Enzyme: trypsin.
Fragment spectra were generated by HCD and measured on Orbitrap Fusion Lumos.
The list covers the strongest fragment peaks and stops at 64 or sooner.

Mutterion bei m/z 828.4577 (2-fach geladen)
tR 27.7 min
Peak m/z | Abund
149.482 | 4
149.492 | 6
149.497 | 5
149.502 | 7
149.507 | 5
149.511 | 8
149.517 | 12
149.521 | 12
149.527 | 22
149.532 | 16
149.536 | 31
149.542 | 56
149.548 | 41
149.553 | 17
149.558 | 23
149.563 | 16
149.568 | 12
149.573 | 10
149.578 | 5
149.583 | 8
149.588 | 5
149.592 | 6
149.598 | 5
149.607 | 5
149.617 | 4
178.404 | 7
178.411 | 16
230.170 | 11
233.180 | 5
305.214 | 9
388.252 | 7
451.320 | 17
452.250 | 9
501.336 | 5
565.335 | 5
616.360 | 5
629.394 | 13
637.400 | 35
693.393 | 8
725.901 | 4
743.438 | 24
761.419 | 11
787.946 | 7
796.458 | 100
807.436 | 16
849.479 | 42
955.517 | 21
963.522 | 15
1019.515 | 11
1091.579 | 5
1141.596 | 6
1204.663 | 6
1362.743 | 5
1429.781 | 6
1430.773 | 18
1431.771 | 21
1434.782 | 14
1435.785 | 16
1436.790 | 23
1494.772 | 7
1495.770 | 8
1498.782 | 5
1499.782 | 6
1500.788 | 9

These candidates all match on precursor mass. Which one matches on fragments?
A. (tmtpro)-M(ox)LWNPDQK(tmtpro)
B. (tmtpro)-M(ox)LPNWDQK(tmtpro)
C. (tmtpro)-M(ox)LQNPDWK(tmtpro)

C. Count the b and y ions that match: 5 for A, 5 for B and 11 for C.

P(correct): 99%
Fragment ions:
cleaved tag 305.214
y1 451.320
b1 452.250
b2-64 501.336
b2 565.335
b3-64 629.394
y2 637.400
b3 693.393
b4-64 743.438
precursor-64^2+ 796.458
b4 807.436
y4 849.479
b6-64 955.517
y5 963.522
b6 1019.515
y6 1091.579
b7-64 1141.596
y7 1204.663